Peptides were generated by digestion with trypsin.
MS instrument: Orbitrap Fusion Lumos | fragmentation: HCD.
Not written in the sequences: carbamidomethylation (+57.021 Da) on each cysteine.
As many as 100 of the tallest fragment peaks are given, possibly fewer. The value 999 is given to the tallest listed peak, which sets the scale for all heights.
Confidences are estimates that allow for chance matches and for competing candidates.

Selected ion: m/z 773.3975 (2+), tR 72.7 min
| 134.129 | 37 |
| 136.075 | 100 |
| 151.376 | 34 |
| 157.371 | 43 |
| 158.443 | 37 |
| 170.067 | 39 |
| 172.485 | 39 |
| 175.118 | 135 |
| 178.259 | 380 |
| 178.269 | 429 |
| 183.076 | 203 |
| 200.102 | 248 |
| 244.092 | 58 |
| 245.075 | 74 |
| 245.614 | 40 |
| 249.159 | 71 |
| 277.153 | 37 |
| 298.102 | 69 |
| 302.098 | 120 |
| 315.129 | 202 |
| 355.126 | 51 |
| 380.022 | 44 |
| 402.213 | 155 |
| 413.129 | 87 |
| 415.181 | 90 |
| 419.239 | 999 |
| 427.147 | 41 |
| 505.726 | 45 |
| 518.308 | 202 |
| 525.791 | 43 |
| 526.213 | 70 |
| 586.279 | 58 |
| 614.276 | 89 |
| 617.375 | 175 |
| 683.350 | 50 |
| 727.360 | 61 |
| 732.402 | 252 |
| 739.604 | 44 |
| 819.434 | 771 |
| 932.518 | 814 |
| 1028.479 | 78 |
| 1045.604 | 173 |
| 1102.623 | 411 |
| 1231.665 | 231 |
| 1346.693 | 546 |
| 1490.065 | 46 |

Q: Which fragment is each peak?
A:
* 175.118 = y1+ +R
* 419.239 = y3+ +PF
* 518.308 = y4+ +V
* 617.375 = y5+ +V
* 732.402 = y6+ +D
* 819.434 = y7+ +S
* 932.518 = y8+ +L
* 1045.604 = y9+ +L
* 1102.623 = y10+ +G
* 1231.665 = y11+ +E
* 1346.693 = y12+ +D
* 200.102 = b2+ +AQ
* 315.129 = b3+ +D
* 614.276 = b6+ +EGL
* 727.360 = b7+ +L
* 1028.479 = b10+ +SDV
* 402.213 = y3-NH3+
* 183.076 = b2-NH3+
* 298.102 = b3-NH3+
* 427.147 = b4-NH3+
* 586.279 = a6+
* 244.092 = int. QD
* 245.075 = int. DE
* 302.098 = int. DEG
* 415.181 = int. DEGL

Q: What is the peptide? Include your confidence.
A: AQDEGLLSDVVPFR (confidence 99%)